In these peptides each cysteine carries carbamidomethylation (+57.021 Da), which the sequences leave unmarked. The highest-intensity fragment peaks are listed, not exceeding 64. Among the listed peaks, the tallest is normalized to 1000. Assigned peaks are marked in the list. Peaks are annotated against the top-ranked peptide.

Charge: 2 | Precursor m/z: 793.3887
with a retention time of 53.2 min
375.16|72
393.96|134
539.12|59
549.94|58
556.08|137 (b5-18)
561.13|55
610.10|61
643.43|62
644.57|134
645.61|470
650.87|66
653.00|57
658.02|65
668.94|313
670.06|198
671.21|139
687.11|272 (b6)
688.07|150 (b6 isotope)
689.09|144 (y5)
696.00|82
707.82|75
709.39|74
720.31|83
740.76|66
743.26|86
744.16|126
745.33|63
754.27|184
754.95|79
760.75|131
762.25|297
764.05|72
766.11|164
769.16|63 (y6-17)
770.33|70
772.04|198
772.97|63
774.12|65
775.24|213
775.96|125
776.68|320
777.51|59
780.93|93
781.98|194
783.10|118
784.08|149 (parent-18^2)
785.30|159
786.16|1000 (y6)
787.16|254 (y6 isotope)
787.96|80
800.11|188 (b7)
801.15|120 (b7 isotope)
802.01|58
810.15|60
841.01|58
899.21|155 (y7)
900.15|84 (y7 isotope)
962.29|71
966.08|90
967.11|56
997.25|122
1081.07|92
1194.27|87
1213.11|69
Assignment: SELEDLIPEQQER [highly likely, 90%]
Chemical formula: C66H108N18O27; Precursor mass error: -0.2 ppm; Bond coverage: 3 of 12; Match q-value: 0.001; Residues whose order the peaks leave open: S1-L6, E9-R13

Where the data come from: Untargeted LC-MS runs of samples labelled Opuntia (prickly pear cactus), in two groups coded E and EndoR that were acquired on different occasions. enzyme=trypsin. Fragmented by CID. Fragment tolerance: 0.5 m/z.